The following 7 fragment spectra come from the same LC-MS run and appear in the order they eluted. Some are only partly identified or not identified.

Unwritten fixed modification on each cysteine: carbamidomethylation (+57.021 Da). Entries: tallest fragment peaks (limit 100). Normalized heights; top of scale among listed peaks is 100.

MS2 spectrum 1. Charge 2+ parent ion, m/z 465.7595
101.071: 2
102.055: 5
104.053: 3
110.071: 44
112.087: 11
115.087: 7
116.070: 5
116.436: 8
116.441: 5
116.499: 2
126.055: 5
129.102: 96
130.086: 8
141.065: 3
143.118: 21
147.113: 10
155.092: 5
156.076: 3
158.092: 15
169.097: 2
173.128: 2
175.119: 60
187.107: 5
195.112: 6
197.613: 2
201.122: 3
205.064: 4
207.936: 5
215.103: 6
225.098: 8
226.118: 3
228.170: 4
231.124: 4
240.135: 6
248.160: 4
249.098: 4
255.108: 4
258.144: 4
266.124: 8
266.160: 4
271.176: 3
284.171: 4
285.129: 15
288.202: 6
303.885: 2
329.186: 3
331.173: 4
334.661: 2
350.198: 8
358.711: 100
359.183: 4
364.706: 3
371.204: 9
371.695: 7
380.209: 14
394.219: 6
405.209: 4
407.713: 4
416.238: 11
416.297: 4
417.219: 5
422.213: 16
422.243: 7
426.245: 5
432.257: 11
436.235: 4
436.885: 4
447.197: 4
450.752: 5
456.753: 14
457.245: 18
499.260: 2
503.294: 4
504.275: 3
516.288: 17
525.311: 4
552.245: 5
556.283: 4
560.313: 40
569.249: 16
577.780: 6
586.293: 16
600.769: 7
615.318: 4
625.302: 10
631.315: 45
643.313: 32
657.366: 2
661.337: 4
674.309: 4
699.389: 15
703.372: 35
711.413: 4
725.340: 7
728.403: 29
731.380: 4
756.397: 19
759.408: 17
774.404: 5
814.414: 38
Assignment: VDRGAGSIR
Match probability: 99%
Other candidates: none close
Precursor mass error: +0.2 ppm
Protein: ATPase inhibitor, mitochondrial (ATP5IF1, Q9UII2)
Precursor neutral mass: 929.504 Da
Residues the ladder does not order: V1-D2
Matched peaks: 175.119 y1 | 288.202 y2 | 432.257 y4 | 503.294 y5 | 560.313 y6 | 358.711 y7^2 | 215.103 b2 | 371.204 b3 | 499.260 b5 | 556.283 b6 | 643.313 b7 | 756.397 b8 | 158.092 y1-NH3 | 271.176 y2-NH3 | 699.389 y7-NH3 | 350.198 y7-NH3^2 | 814.414 y8-NH3 | 407.713 y8-NH3^2 | 625.302 b7-H2O | 187.107 a2 | 615.318 a7 | 728.403 a8 | 456.753 precursor-H2O^2 | 457.245 precursor-NH3^2 | 240.135 internal-GSI-H2O | 258.144 internal-GSI | 112.087 imm. R-NH3

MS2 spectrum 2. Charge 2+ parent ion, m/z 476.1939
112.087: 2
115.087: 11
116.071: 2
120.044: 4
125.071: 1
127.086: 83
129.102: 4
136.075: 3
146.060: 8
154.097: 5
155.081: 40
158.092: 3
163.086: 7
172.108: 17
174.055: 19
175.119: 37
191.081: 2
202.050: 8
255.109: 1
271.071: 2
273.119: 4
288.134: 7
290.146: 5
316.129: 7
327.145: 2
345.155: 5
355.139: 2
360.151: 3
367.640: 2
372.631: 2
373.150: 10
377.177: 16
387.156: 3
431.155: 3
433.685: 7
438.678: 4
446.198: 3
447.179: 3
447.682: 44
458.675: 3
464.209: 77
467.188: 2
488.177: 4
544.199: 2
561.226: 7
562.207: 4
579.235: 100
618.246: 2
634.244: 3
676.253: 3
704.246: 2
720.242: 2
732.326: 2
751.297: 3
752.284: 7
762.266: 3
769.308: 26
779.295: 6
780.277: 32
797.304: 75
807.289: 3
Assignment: GPW[Dioxidation]DSSDR
Match probability: 90%
Other candidates: none close
Precursor mass error: +0.3 ppm
Protein: Natriuretic peptides A (NPPA, P01160)
Precursor neutral mass: 950.373 Da
Residues the ladder does not order: none
Matched peaks: 175.119 y1 | 290.146 y2 | 377.177 y3 | 464.209 y4 | 579.235 y5 | 797.304 y6 | 447.682 y7^2 | 155.081 b2 | 373.150 b3 | 488.177 b4 | 158.092 y1-NH3 | 273.119 y2-NH3 | 360.151 y3-NH3 | 446.198 y4-H2O | 447.179 y4-NH3 | 561.226 y5-H2O | 562.207 y5-NH3 | 779.295 y6-H2O | 780.277 y6-NH3 | 438.678 y7-H2O^2 | 355.139 b3-H2O | 127.086 a2 | 345.155 a3 | 467.188 precursor-H2O^2 | 288.134 internal-PW[Dioxidation]-CO | 316.129 internal-PW[Dioxidation] | 431.155 internal-PW[Dioxidation]D | 720.242 internal-PW[Dioxidation]DSSD | 112.087 imm. R-NH3

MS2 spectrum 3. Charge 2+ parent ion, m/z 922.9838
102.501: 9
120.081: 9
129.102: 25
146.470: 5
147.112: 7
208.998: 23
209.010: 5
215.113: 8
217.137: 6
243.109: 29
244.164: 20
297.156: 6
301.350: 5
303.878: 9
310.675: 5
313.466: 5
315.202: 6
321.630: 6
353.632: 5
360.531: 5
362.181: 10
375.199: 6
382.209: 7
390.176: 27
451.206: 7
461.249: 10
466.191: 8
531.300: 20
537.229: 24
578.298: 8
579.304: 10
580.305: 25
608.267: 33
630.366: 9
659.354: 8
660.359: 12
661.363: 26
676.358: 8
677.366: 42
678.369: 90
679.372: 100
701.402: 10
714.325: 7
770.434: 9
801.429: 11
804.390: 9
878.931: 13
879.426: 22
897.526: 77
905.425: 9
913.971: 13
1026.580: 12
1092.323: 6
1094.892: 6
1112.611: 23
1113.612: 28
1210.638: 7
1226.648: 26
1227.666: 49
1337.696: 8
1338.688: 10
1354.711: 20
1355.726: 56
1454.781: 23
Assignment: GGGAFVQNSQPVAVRGGGGK via the M+2 peak
Match probability: 99%
Other candidates: none close
Protein: Kinesin-1 heavy chain (KIF5B, P33176)
Precursor neutral mass: 1843.953 Da (M+2 peak)
Residues the ladder does not order: G1-A4, S9-Q10, P11-V12
Matched peaks: 147.112 y1 | 375.199 y5 | 531.300 y6 | 630.366 y7 | 701.402 y8 | 897.526 y10 | 1112.611 y12 | 1226.648 y13 | 1354.711 y14 | 243.109 b4 | 390.176 b5 | 129.102 y1-H2O | 1337.696 y14-NH3 | 714.325 b8-NH3 | 215.113 a4 | 362.181 a5 | 120.081 imm. F | 1113.612 y12 iso1 | 1338.688 y14-NH3 iso1 | 1355.726 y14 iso1

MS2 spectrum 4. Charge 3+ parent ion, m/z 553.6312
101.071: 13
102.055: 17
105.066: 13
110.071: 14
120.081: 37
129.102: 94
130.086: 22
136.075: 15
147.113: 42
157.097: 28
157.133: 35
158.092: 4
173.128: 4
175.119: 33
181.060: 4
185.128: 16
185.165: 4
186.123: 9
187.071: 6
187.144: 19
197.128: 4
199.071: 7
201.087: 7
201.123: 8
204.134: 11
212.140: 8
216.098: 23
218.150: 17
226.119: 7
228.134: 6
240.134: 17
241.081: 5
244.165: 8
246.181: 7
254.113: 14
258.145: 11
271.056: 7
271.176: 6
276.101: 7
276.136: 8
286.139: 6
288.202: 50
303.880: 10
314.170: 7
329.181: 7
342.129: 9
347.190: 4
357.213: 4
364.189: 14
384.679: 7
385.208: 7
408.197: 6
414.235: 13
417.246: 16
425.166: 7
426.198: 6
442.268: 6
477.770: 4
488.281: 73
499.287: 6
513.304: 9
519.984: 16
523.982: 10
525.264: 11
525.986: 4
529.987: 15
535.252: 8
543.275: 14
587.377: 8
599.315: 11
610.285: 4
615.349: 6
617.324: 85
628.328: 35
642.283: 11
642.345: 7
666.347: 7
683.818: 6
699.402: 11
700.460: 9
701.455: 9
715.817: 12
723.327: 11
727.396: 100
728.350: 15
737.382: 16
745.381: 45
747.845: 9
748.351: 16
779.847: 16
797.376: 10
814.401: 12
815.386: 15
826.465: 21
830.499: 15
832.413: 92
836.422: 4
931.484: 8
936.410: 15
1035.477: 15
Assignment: AIEKGEVVSQEAELR via the M+1 peak
Match probability: 99%
Other candidates: none close
Protein: Filamin-A-interacting protein 1 (FILIP1, Q7Z7B0)
Precursor neutral mass: 1657.872 Da (M+1 peak)
Residues the ladder does not order: A1-I2
Matched peaks: 175.119 y1 | 288.202 y2 | 417.246 y3 | 488.281 y4 | 617.324 y5 | 745.381 y6 | 832.413 y7 | 931.484 y8 | 737.382 y13^2 | 185.128 b2 | 314.170 b3 | 442.268 b4 | 499.287 b5 | 628.328 b6 | 727.396 b7 | 826.465 b8 | 158.092 y1-NH3 | 271.176 y2-NH3 | 599.315 y5-H2O | 728.350 y6-NH3 | 364.189 y6-H2O^2 | 814.401 y7-H2O | 815.386 y7-NH3 | 408.197 y7-NH3^2 | 157.133 a2 | 699.402 a7 | 186.123 internal-KG | 187.071 internal-GE | 201.087 internal-EA | 216.098 internal-SQ | 240.134 internal-EK-H2O | 258.145 internal-EK | 286.139 internal-GEV | 385.208 internal-GEVV | 414.235 internal-KGEV | 101.071 imm. Q | 102.055 imm. E

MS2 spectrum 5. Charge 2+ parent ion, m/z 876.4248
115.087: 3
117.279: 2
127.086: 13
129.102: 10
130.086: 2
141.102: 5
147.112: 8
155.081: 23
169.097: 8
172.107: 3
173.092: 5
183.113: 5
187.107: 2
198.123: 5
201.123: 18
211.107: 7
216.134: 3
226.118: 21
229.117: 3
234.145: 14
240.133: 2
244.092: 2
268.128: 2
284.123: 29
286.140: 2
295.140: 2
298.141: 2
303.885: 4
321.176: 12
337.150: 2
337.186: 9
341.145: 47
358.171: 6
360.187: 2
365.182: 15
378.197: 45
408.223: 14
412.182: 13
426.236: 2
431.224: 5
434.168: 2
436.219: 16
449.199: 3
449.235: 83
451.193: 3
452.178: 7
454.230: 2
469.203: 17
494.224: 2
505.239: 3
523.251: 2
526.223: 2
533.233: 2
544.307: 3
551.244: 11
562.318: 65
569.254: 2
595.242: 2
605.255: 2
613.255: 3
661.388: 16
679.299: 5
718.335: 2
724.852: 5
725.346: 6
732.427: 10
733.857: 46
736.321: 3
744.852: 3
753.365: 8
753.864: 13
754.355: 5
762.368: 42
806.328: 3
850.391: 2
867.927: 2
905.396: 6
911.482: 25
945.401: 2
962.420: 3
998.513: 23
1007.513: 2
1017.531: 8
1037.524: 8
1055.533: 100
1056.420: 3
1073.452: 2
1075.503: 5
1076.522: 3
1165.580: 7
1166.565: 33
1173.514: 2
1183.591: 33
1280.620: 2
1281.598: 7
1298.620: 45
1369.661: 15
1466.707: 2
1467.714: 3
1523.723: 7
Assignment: unknown
Precursor neutral mass: 1750.835 Da

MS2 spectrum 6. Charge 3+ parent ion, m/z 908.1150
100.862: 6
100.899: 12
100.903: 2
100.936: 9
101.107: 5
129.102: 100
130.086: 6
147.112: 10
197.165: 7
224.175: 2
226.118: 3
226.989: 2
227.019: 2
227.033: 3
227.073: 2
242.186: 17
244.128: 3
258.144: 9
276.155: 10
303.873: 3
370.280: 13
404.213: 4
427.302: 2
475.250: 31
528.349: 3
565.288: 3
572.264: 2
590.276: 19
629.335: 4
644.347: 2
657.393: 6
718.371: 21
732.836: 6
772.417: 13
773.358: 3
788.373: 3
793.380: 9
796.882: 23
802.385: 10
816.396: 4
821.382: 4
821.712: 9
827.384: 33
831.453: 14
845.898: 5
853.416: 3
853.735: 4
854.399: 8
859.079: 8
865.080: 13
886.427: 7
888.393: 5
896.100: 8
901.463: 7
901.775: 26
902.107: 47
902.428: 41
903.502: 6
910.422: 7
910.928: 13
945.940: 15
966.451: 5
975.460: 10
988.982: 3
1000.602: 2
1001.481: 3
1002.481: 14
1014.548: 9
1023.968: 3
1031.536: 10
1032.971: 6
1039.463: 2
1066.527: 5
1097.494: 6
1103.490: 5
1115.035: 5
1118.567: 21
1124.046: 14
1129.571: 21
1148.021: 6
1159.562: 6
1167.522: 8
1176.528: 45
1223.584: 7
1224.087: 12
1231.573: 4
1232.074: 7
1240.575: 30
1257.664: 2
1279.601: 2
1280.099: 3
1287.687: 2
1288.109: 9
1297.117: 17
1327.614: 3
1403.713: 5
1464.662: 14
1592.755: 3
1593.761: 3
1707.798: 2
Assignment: KEMAIMIEEQKCTIQQNLEQEK via the M+1 peak
Match probability: 25%
Other candidates: none close
Precursor neutral mass: 2721.323 Da (M+1 peak)
Matched peaks: 147.112 y1 | 276.155 y2 | 404.213 y3 | 1129.571 y9 | 565.288 y9^2 | 1297.117 y21^2 | 865.080 y21^3 | 258.144 b2 | 1592.755 b13 | 796.882 b13^2 | 853.416 b14^2 | 1159.562 b19^2 | 1223.584 b20^2 | 1288.109 b21^2 | 129.102 y1-H2O | 130.086 y1-NH3 | 1224.087 y20-NH3^2 | 1279.601 b21-NH3^2 | 101.107 a1 | 901.775 precursor-H2O^3 | 902.107 precursor-NH3^3 | 1280.099 b21-NH3^2 iso1 | 1593.761 b13 iso1

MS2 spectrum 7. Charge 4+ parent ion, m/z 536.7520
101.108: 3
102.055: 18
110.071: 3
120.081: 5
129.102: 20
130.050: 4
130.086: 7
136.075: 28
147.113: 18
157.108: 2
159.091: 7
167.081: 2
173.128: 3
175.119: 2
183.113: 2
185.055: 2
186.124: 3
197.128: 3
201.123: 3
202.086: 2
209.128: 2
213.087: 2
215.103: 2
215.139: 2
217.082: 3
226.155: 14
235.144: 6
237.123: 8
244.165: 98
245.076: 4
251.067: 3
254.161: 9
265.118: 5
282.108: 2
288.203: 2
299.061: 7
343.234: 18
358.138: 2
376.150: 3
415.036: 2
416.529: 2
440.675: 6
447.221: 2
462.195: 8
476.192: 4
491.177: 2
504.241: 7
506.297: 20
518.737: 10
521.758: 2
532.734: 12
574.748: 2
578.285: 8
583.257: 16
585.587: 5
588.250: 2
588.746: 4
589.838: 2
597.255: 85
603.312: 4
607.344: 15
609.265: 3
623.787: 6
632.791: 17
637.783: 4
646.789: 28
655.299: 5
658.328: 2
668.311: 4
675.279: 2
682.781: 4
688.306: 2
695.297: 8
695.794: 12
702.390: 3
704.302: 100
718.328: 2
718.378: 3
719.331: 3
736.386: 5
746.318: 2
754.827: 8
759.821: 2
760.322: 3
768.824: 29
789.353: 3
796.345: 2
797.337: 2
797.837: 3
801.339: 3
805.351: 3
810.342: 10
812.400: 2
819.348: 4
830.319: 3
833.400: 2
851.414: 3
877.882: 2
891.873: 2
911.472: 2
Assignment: ESM[Oxidation]CSTPAFPVSPETPYVK via the M+1 peak
Match probability: 55%
Other candidates: none close
Precursor neutral mass: 2142.979 Da (M+1 peak)
Matched peaks: 147.113 y1 | 506.297 y4 | 607.344 y5 | 736.386 y6 | 504.241 y18^4 | 217.082 b2 | 129.102 y1-H2O | 130.086 y1-NH3 | 718.378 y6-H2O | 102.055 a1 | 101.108 imm. K | 120.081 imm. F | 136.075 imm. Y

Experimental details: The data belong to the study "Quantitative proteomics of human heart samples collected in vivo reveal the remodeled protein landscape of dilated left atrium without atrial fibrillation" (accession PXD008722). Source species: Homo sapiens. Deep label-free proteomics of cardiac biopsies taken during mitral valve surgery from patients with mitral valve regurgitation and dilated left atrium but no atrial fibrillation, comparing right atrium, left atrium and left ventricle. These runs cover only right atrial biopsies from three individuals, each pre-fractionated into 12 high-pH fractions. Digestion: trypsin. MS/MS on Q Exactive, fragmentation by HCD.